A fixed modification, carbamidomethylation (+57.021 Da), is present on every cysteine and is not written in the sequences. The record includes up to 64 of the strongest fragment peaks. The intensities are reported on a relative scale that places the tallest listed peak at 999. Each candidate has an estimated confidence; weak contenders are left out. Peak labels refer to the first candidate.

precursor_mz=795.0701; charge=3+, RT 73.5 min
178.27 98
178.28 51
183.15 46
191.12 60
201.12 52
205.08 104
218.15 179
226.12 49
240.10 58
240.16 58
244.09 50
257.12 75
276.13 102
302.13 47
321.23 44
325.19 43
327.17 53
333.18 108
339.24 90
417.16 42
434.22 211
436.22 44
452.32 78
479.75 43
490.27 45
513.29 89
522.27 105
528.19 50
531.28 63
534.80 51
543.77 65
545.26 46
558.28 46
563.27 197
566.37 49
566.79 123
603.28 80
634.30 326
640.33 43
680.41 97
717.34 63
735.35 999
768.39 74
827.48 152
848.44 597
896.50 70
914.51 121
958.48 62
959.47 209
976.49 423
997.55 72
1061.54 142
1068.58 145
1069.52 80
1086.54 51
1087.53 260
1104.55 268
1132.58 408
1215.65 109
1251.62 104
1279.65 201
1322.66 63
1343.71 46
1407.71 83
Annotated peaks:
- 201.12: y2-NH3
- 218.15: y2
- 257.12: int QQ
- 276.13: int FQ
- 302.13: int TAE
- 321.23: b3-H2O
- 333.18: y3
- 339.24: b3
- 417.16: int AETD
- 434.22: y4
- 452.32: b4
- 479.75: y9-H2O++
- 522.27: b9-H2O++
- 531.28: b9++
- 543.77: y10-H2O++
- 545.26: y5-H2O
- 558.28: b10-NH3++
- 563.27: y5
- 566.37: b5
- 566.79: b10++
- 634.30: y6
- 640.33: b11++
- 680.41: b6
- 717.34: y7-H2O
- 735.35: y7
- 768.39: b13++
- 827.48: b7
- 848.44: y8
- 896.50: b8-H2O
- 914.51: b8
- 958.48: y9-H2O
- 959.47: y9-NH3
- 976.49: y9
- 997.55: b9-CH4SO
- 1061.54: b9
- 1068.58: b10-CH4SO
- 1086.54: y10-H2O
- 1087.53: y10-NH3
- 1104.55: y10
- 1132.58: b10
- 1215.65: b11-CH4SO
- 1251.62: y11
- 1279.65: b11
- 1322.66: y12
- 1343.71: b12-CH4SO
- 1407.71: b12
Matches:
1) KPILNNFSM(+15.99)AFQQITAETDAK: 99%
Mods: oxidation on M9 | Molecular formula: C105H167N27O34S | Error: -0.2 ppm | Matched intensity: 86% | Bond coverage: 17 of 20 | From protein: Cell division control protein 45 (CDC45, Q08032) | Location: 599-619 | Protein's organism: Saccharomyces cerevisiae

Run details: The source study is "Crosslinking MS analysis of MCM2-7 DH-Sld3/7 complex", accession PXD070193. Sample: Saccharomyces cerevisiae. Sample details: run type: fraction series; material: purified MCM2-7 double hexamer-Sld3/Sld7 protein complex; treatment: BS3 crosslinking; dose: 5 mM BS3; extract: tryptic peptides, size exclusion enriched crosslinked peptides; fraction: SEC fraction 9. Proteins were cut into peptides with trypsin. Data acquired on Orbitrap Fusion Lumos.